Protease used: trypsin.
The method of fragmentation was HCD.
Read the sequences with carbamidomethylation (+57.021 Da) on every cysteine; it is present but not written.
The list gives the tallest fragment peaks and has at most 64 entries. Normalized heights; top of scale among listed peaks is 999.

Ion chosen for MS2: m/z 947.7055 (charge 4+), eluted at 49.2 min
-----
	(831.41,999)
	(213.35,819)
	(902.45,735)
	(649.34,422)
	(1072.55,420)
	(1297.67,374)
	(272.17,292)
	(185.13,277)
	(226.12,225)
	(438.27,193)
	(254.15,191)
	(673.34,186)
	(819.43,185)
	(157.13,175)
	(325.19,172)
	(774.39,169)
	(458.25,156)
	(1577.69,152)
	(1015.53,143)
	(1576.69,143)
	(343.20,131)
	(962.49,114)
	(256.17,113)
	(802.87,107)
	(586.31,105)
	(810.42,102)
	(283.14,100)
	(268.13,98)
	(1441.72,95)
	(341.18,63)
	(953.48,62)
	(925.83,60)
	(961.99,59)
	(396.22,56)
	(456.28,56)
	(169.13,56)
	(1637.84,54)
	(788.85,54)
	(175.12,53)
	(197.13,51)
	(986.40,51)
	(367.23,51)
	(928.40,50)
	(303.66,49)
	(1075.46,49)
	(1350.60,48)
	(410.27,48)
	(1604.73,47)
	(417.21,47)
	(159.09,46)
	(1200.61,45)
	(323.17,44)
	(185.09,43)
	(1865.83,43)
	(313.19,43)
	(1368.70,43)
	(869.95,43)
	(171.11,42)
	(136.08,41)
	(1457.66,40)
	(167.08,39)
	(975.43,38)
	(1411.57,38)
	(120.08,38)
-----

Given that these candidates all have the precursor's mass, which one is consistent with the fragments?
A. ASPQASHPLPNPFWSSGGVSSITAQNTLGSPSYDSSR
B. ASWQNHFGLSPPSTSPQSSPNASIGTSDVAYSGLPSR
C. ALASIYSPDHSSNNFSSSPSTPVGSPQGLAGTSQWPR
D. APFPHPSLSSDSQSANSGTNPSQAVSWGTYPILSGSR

C

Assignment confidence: 0.99
Assignments: 120.08 = F immonium; 136.08 = Y immonium; 157.13 = a2; 159.09 = W immonium; 167.08 = int(SP-H2O); 169.13 = int(PV-CO); 171.11 = int(GL); 175.12 = y1; 185.09 = int(SP); 185.13 = b2; 197.13 = int(PV); 226.12 = int(PQ); 254.15 = int(PVG); 256.17 = b3; 272.17 = y2; 283.14 = int(PQG); 325.19 = b4-H2O; 341.18 = int(PVGS); 343.20 = b4; 396.22 = int(PQGL); 438.27 = b5-H2O; 456.28 = b5; 458.25 = y3; 586.31 = y4; 649.34 = y12 2+; 673.34 = y5; 774.39 = y6; 802.87 = b15 2+; 810.42 = y16-H2O 2+; 819.43 = y16 2+; 831.41 = y7; 869.95 = y17 2+; 902.45 = y8; 953.48 = y19-NH3 2+; 961.99 = y19 2+; 1015.53 = y9; 1072.55 = y10; 1200.61 = y11; 1297.67 = y12; 1441.72 = y14; 1457.66 = b14; 1604.73 = b15; 1637.84 = y16; 1865.83 = b18